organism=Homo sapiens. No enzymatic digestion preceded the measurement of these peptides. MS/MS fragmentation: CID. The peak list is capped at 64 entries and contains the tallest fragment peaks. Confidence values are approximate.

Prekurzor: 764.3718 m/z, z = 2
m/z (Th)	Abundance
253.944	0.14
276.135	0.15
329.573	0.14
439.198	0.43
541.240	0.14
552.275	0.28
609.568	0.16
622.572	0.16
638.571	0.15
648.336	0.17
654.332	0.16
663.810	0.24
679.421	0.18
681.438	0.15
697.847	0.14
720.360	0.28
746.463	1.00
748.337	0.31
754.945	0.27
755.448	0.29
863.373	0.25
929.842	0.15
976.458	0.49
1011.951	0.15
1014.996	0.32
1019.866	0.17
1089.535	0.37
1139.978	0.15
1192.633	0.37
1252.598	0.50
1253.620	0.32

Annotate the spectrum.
{"y7+": 748.34, "y8+": 863.37, "y9+": 976.46, "y10+": 1089.54, "y11+": 1252.60, "b2+": 276.14, "b3+": 439.20, "b4+": 552.28, "b10+": 1192.63, "b11++": 654.33, "b12++": 697.85, "b5-NH3+": 648.34}

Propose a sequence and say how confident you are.
FQYIIDNKGIDSD, 99%